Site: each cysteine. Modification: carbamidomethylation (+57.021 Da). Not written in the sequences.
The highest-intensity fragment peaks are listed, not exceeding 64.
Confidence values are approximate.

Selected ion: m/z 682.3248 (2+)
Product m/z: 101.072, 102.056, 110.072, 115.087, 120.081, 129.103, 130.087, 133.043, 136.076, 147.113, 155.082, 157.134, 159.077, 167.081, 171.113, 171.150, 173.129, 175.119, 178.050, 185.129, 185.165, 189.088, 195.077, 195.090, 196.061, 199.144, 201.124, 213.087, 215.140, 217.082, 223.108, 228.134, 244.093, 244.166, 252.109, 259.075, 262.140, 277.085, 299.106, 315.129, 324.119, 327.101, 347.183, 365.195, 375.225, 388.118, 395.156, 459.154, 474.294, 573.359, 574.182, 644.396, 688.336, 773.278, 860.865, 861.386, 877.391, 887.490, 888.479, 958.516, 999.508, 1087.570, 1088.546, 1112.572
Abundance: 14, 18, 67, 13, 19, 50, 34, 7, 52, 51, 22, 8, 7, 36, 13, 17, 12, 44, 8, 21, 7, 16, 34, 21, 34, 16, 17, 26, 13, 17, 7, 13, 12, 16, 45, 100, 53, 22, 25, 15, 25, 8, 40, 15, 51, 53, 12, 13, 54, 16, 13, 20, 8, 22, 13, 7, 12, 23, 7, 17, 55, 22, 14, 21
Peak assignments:
147.113	y(1) +K
262.140	y(2) +D
375.225	y(3) +L
474.294	y(4) +V
573.359	y(5) +V
644.396	y(6) +A
887.490	y(8) +DQ
958.516	y(9) +A
1087.570	y(10) +E
277.085	b(2) +EM(+15.99)
129.103	y(1)-H2O
130.087	y(1)-NH3
213.087	b(2)-CH4SO
259.075	b(2)-H2O
388.118	b(3)-H2O
459.154	b(4)-H2O
574.182	b(5)-H2O
773.278	b(7)-H2O
102.056	a(1)
315.129	internal ADQ
101.072	imm. Q
Best candidate: EM(+15.99)EADQAVVLDK
Estimated confidence: 99%
Calculated monoisotopic mass: 1362.6337 Da | Error: +1.0 ppm | Matched intensity: 44% | Cleavages seen: 9 of 11 | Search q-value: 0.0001 | Source protein: Helicase ATP-binding domain-containing protein (PANT1444_LOCUS15778, A0A7S0F0X3) | Measured neutral mass: 1362.635 Da | Order taken from the database: E1-M2, D5-Q6

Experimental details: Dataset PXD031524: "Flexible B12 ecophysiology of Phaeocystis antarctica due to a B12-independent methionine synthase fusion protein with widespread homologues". The origin of the sample is Phaeocystis antarctica. The protease here was trypsin. Which instrument? Q Exactive.